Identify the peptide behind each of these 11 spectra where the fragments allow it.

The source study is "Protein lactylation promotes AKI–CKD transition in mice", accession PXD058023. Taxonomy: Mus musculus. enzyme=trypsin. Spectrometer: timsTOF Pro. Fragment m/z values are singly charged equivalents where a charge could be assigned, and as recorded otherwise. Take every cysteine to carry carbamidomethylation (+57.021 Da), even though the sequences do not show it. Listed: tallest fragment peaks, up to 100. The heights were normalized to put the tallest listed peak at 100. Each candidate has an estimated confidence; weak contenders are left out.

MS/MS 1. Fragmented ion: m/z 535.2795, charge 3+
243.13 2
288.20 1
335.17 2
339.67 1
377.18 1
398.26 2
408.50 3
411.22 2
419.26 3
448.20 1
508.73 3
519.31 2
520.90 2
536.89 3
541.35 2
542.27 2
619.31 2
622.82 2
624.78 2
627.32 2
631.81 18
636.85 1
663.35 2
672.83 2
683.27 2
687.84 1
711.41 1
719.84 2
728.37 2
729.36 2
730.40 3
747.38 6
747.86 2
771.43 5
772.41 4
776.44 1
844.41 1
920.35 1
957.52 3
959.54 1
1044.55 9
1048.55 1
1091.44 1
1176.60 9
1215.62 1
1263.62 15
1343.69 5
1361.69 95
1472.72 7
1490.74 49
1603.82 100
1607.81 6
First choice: IEVSMSSVK[+86.0368]CLHK
Confidence in the match: 0.80
Other contenders: IEVSMSSVKCLHK[+86.0368] (prob. 0.05)
Assigned peaks (top candidate): 243.13 is b2 | 411.22 is b4-18 | 542.27 is b5-18 | 622.82 is y10-18(2+) | 631.81 is y10(2+) | 672.83 is y11-17(2+) | 729.36 is b12(2+) | 771.43 is y5 | 957.52 is y7 | 1044.55 is y8 | 1343.69 is y11-18 | 1361.69 is y11 | 1472.72 is y12-18 | 1490.74 is y12 | 1603.82 is precursor

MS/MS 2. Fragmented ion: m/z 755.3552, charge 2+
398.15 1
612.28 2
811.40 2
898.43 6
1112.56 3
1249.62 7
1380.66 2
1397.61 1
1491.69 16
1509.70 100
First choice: EMHK[+86.0368]SGYLSSER
Confidence in the match: 0.40
Assigned peaks: 398.15 is b3 | 612.28 is b4 | 811.40 is y7 | 898.43 is y8 | 1112.56 is y9 | 1249.62 is y10 | 1380.66 is y11 | 1509.70 is precursor

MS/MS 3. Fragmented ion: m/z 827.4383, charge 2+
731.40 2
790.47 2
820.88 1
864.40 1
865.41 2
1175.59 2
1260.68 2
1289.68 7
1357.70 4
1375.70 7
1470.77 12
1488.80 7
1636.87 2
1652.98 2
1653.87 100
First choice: ALEEFHHPK[+86.0368]LSLF
Confidence in the match: 0.40
Assigned peaks: 790.47 is y6 | 864.40 is b7 | 1175.59 is b9 | 1357.70 is b11-18 | 1375.70 is b11 | 1470.77 is b12-18 | 1488.80 is b12 | 1653.87 is precursor

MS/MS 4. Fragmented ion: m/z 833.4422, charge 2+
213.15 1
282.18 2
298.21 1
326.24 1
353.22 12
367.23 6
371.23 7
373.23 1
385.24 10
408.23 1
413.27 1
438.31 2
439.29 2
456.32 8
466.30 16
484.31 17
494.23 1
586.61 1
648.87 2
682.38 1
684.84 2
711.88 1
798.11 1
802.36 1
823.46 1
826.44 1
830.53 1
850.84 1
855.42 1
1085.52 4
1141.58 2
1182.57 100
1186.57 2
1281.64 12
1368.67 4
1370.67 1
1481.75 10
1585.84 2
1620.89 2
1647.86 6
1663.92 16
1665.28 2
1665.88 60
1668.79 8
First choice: LALSVPTEK[+86.0368]FESMK
Confidence in the match: 0.70
Other contenders: LALSVPTEKFESMK[+86.0368] (prob. 0.20)
Assigned peaks (top candidate): 298.21 is b3 | 367.23 is b4-18 | 371.23 is internal ALSV | 385.24 is b4 | 456.32 is a5 | 466.30 is b5-18 | 484.31 is b5 | 494.23 is y4 | 684.84 is y11(2+) | 855.42 is y6 | 1085.52 is y8 | 1182.57 is y9 | 1281.64 is y10 | 1368.67 is y11 | 1481.75 is y12 | 1665.88 is precursor

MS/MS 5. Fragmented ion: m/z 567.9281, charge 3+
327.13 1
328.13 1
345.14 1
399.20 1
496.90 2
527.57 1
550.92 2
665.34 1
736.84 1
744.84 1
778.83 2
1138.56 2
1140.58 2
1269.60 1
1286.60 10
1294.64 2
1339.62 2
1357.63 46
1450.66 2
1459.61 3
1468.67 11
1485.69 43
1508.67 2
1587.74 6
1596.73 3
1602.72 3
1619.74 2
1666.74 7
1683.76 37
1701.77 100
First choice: unassigned

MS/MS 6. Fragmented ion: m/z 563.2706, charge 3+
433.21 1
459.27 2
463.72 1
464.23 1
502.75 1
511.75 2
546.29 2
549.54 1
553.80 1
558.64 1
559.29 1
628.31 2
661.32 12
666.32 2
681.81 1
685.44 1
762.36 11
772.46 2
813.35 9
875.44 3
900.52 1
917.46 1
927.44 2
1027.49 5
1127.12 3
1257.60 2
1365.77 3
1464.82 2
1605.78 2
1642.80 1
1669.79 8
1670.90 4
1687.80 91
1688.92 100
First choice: NK[+86.0368]HEAM[+15.9949]ITDLEER
Confidence in the match: 0.85
Assigned peaks: 433.21 is y3 | 463.72 is b7(2+) | 464.23 is b7(2+) isotope | 502.75 is y8-18(2+) | 511.75 is y8(2+) | 546.29 is y4 | 628.31 is b10(2+) | 661.32 is y5 | 666.32 is b5 | 762.36 is y6 | 813.35 is b6 | 875.44 is y7 | 1027.49 is b8 | 1687.80 is precursor

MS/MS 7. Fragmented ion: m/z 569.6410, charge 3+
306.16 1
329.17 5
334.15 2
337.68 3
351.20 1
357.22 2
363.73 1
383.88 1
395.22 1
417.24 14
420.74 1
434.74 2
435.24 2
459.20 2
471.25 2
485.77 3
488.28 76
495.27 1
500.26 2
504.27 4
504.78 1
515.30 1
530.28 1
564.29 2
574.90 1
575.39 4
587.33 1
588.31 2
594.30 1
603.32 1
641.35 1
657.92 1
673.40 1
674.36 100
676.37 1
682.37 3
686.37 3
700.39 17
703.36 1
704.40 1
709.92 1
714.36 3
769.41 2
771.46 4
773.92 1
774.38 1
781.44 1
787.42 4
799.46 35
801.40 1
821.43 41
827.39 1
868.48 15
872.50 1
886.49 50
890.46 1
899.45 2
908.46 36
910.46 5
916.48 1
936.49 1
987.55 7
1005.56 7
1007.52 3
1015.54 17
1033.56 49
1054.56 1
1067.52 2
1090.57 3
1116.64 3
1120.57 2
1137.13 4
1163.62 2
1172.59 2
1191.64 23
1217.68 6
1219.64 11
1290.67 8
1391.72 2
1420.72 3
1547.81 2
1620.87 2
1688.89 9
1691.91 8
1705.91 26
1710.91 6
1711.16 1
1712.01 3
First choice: LKDK[+86.0368]EVSFWAELR
Confidence in the match: 0.70
Other contenders: LK[+86.0368]DKEVSFWAELR (prob. 0.20)
Assigned peaks (top candidate): 306.16 is internal FW-28 | 329.17 is y5-17(2+) | 334.15 is internal FW | 337.68 is y5(2+) | 357.22 is b3 | 417.24 is y3 | 434.74 is b7-18(2+) | 459.20 is internal DK[+86.0368]E | 471.25 is y4-17 | 488.28 is y4 | 495.27 is y8-18(2+) | 504.27 is y8(2+) | 530.28 is internal K[+86.0368]EVS | 674.36 is y5 | 682.37 is b5-18 | 700.39 is b5 | 771.46 is a6 | 781.44 is b6-18 | 799.46 is b6 | 821.43 is y6 | 868.48 is b7-18 | 886.49 is b7 | 890.46 is y7-18 | 908.46 is y7 | 1005.56 is a8 | 1007.52 is y8 | 1015.54 is b8-18 | 1033.56 is b8 | 1191.64 is a9 | 1219.64 is b9 | 1290.67 is b10

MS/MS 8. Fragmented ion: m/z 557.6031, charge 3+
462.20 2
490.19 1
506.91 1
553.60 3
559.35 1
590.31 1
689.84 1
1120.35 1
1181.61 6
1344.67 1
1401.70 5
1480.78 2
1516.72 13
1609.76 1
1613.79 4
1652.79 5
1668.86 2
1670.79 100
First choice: GPN[+0.9840]GYGFHLHGEK[+72.0211]GK
Confidence in the match: 0.40
Assigned peaks: 462.20 is a5 | 490.19 is b5 | 590.31 is y5 | 1181.61 is y10 | 1344.67 is y11 | 1401.70 is y12 | 1516.72 is y13 | 1613.79 is y14 | 1670.79 is precursor

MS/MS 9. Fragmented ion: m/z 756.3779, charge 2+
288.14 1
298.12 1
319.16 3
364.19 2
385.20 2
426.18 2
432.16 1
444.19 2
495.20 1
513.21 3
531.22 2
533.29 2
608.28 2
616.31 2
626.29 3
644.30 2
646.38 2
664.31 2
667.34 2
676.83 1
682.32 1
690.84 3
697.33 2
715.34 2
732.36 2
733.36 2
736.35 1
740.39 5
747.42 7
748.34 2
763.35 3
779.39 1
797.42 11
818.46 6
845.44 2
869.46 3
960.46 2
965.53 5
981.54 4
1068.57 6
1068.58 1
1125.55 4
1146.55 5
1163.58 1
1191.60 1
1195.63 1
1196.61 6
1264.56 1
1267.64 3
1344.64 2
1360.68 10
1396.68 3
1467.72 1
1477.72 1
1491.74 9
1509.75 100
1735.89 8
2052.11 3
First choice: EWQSLAGPHSSK[+72.0211]L
Confidence in the match: 0.70
Assigned peaks: 288.14 is a2 | 298.12 is b2-18 | 426.18 is b3-18 | 444.19 is b3 | 513.21 is b4-18 | 531.22 is b4 | 616.31 is a5 | 626.29 is b5-18 | 644.30 is b5 | 682.32 is b12-17(2+) | 690.84 is b12(2+) | 697.33 is b6-18 | 715.34 is b6 | 740.39 is y6 | 797.42 is y7 | 981.54 is y9 | 1068.57 is y10 | 1196.61 is y11

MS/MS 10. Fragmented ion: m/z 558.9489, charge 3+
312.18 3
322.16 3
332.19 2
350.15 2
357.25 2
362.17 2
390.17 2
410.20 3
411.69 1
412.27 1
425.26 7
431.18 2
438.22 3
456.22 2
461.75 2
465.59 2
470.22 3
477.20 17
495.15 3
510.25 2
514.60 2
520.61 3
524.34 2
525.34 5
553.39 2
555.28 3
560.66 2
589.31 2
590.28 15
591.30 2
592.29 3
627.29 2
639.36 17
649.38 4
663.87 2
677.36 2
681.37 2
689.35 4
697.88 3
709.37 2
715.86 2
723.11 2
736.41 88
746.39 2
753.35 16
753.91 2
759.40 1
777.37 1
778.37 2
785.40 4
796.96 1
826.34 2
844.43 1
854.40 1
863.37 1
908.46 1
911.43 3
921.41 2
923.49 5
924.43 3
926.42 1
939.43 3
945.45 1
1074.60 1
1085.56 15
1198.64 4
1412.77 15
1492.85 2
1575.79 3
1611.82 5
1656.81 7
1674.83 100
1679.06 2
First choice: DM[+15.9949]K[+86.0368]IYWPDVIHR
Confidence in the match: 0.60
Assigned peaks: 312.18 is y2 | 322.16 is internal YW-28 | 350.15 is internal YW | 362.17 is internal M[+15.9949]K[+86.0368] | 425.26 is y3 | 461.75 is y7(2+) | 470.22 is b6(2+) | 477.20 is b3 | 520.61 is y11(3+) | 524.34 is y4 | 590.28 is b4 | 591.30 is y9-17(2+) | 639.36 is y5 | 689.35 is b5-64 | 697.88 is y10-18(2+) | 736.41 is y6 | 753.35 is b5 | 911.43 is a6 | 921.41 is b6-18 | 939.43 is b6 | 1085.56 is y8 | 1198.64 is y9 | 1412.77 is y10 | 1674.83 is precursor

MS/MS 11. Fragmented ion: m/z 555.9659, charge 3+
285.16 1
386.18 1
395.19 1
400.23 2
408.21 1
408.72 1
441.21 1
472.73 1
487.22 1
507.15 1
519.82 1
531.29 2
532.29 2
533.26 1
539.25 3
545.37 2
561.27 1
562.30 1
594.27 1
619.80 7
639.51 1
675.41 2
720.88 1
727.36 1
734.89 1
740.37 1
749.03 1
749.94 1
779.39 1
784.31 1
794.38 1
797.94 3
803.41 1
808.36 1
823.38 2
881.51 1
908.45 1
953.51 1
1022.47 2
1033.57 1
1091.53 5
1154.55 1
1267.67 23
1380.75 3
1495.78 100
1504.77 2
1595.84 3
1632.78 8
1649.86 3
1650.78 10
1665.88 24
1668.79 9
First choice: AVDIPHMDIEALKK[+86.0368]
Confidence in the match: 0.15
Other contenders: AVDIPHMDIEALK[+86.0368]K (prob. 0.15)
Assigned peaks (top candidate): 532.29 is y13(3+) | 545.37 is y4 | 561.27 is b10(2+) | 797.94 is y13(2+) | 1033.57 is y8 | 1267.67 is y10 | 1380.75 is y11 | 1495.78 is y12 | 1665.88 is precursor